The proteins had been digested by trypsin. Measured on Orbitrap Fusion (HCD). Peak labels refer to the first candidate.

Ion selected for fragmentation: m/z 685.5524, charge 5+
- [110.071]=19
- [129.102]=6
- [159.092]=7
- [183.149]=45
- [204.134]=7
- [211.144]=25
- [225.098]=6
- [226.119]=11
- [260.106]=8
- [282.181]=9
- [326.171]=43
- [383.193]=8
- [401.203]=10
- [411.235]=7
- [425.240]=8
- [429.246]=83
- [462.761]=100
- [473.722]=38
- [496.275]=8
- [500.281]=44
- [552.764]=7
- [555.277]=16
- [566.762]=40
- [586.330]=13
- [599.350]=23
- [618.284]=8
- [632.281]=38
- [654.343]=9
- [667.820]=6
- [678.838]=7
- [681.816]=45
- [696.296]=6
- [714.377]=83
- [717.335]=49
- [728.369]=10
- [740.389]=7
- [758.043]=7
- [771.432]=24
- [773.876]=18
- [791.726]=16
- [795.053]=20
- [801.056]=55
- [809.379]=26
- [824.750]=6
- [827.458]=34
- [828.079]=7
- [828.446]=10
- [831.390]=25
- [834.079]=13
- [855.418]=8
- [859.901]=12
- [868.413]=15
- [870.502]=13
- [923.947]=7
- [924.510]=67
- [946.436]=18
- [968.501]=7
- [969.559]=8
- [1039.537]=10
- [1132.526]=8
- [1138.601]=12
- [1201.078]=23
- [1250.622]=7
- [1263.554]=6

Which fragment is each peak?
204.13 is y2, 429.25 is y4, 500.28 is y5, 599.35 is y6, 714.38 is y7, 827.46 is y8, 924.51 is y9, 462.76 is y9++, 225.10 is b2, 696.30 is b6, 809.38 is b7, 946.44 is b8, 473.72 is b8++, 1132.53 is b9, 566.76 is b9++, 1263.55 is b10, 632.28 is b10++, 681.82 is b11++, 717.34 is b12++, 773.88 is b13++, 831.39 is b14++, 859.90 is b15++, 923.95 is b16++, 758.04 is b21+++, 1201.08 is b22++, 801.06 is b22+++, 1250.62 is b23++, 834.08 is b23+++, 129.10 is y1-H2O, 411.24 is y4-H2O, 183.15 is int. PL-CO, 211.14 is int. PL, 226.12 is int. PQ, 282.18 is int. PLA, 326.17 is int. EVP, 383.19 is int. GEVP, 425.24 is int. VPLD, 496.28 is int. PLDVA, 555.28 is int. PLASGE, 110.07 is Imm-H, 159.09 is Imm-W

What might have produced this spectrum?
HSDNELLHWMVALDGKPLASGEVPLDVAPQGK (very strong)

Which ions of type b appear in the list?
b2, b6, b7, b8, b9, b10, b11, b12, b13, b14, b15, b16, b21, b22 and b23.

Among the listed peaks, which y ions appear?
y2, y4, y5, y6, y7, y8 and y9.

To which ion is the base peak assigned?
mz=462.761; ion=y9++; description=the last 9 residues (PLDVAPQGK), charge 2+